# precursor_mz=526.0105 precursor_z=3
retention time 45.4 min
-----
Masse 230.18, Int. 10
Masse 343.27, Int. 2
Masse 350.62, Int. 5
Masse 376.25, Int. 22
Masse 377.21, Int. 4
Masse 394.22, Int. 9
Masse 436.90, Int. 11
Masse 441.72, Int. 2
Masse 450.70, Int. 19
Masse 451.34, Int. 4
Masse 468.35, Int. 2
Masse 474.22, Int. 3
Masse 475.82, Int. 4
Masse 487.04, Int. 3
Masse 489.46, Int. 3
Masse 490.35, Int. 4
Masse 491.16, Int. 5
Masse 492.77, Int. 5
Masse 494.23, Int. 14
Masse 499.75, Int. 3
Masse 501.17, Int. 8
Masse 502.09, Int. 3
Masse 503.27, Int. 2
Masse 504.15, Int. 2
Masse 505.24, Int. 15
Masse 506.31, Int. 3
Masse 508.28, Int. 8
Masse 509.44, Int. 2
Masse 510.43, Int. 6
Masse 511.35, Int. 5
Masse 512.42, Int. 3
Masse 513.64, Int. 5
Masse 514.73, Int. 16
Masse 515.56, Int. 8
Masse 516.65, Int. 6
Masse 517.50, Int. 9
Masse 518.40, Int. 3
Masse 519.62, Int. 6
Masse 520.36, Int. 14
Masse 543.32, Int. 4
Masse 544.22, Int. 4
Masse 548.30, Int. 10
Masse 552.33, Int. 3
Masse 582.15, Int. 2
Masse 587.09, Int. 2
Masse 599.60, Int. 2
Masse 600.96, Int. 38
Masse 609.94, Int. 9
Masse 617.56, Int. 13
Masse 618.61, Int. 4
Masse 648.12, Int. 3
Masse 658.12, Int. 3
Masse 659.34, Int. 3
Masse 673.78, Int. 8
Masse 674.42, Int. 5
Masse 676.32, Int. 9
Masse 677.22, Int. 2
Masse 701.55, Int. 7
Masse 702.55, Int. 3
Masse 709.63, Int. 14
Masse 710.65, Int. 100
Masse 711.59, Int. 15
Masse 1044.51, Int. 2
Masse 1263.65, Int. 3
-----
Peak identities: 376.25 = y1, 491.16 = y2, 548.30 = y3, 676.32 = y4, 617.56 = y7(2+), 343.27 = b1, 394.22 = b3(2+), 450.70 = b4(2+), 514.73 = b5(2+), 543.32 = b6(2+), 600.96 = b7(2+), 474.22 = y2-17, 520.36 = prec-18(3+), 377.21 = y1 M+1, 677.22 = y4 M+1
Peptide call: (tmt)-LK(tmt)SLQGDK(tmt), 0.99
PTMs: a TMT 6/10/11-plex tag on the N-terminus, a TMT 6/10/11-plex tag on K2 and a TMT 6/10/11-plex tag on K8
Molecular formula: C62[13C]12H129N14[15N]3O19
Calculated monoisotopic mass: 1574.9964 Da
Precursor mass error: +8.4 ppm
Share of listed intensity explained: 32%
Bonds covered: 6 of 7
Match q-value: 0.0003
Species: Homo sapiens

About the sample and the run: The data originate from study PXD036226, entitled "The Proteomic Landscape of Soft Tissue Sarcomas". The sample was prepared from Homo sapiens. The sample: material: formalin-fixed paraffin-embedded tumour tissue; clinical group: soft tissue sarcoma; mixed: 10 sarcoma patient samples plus pooled reference; fraction: high-pH fraction 04. Peptides were produced with trypsin as the protease. Recorded with CID fragmentation (instrument: Orbitrap Fusion Lumos). Expect fragment mass errors of up to 0.5 m/z.